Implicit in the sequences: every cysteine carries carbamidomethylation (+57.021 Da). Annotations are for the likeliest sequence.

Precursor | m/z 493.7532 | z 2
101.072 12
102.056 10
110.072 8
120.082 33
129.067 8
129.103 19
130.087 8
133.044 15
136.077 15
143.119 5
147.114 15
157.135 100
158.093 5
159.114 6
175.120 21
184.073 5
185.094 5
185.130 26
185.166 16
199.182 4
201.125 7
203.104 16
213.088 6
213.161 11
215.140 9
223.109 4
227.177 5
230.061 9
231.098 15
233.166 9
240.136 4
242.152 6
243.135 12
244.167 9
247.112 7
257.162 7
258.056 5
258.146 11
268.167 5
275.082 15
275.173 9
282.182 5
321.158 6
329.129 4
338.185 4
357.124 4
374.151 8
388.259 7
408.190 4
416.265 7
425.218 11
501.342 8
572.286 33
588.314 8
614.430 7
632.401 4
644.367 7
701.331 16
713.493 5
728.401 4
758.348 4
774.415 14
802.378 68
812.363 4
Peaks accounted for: 175.120 = y1 +R | 338.185 = y2 +Y | 425.218 = y3 +S | 572.286 = y4 +F | 701.331 = y5 +E | 802.378 = y6 +T | 185.130 = b2 +AI | 158.093 = y1-NH3 | 321.158 = y2-NH3 | 408.190 = y3-NH3 | 268.167 = b3-H2O | 157.135 = a2 | 203.104 = int TE-CO | 213.088 = int TE-H2O | 215.140 = int IT | 231.098 = int TE | 102.056 = imm(E) | 120.082 = imm(F) | 136.077 = imm(Y)
First choice: AITEFSYR
Assignment confidence: 99%
Other candidates: none
Modified residues: none
Molecular formula: C45H67N11O14
Calculated monoisotopic mass: 985.4869 Da
Backbone bonds with an ion: 6 of 7
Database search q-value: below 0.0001
Source protein: Threonine dehydratase (ILV1, Q59P56)
Observed mass: 985.492 Da

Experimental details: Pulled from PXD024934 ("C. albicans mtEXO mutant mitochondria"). This one is from Candida albicans. The sample: material: isolated mitochondria; extract: FASP trypsin digest. Digestion protease: trypsin. Spectra were acquired by HCD fragmentation; the instrument was LTQ Orbitrap Elite.